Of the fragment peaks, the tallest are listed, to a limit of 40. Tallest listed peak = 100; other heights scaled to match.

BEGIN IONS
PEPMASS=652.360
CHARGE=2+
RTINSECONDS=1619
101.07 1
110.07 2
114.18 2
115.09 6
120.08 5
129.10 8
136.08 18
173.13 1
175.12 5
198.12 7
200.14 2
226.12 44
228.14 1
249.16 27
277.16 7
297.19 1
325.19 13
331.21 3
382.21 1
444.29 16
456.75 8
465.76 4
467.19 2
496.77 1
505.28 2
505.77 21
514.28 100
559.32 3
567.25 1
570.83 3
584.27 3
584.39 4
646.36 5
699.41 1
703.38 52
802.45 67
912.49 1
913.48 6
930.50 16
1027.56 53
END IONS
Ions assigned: y10++ 514.28, y8 802.45, y10 1027.56, y7 703.38, internal PQ 226.12, a2 249.16, y10-NH3++ 505.77, imm Y 136.08, y9 930.50, y4 444.29, internal PQV 325.19, y9-H2O++ 456.75, internal PQ-CO 198.12, b2 277.16, y9-NH3 913.48, y6 646.36, y1 175.12, y9++ 465.76, internal PQVGSD 584.27, y5 559.32, y11++ 570.83, y3 331.21, y10-H2O++ 505.28, internal QV-CO 200.14, imm Q 101.07, internal QV 228.14, internal PQVG 382.21, y9-H2O 912.49
Sequence: YLPQVGSDLGVR [0.99]
Elemental formula: C58H94N16O18
Theoretical neutral mass: 1302.6932 Da
Cleavages seen: 10 of 11
Source protein: Glycosyltransferase (DVU_1891, Q72AU9)
Neutral mass: 1302.705 Da

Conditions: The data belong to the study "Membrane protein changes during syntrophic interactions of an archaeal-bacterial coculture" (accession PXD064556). The study's record names Nitratidesulfovibrio vulgaris str. Hildenborough and Methanococcus maripaludis S2. Recorded for this sample: material: whole cells; medium: CCMA medium, anaerobic, 37 °C; time: stationary phase. The proteins underwent trypsin digestion. Mass spectrometer: Orbitrap Exploris 480. Fragmentation method: HCD.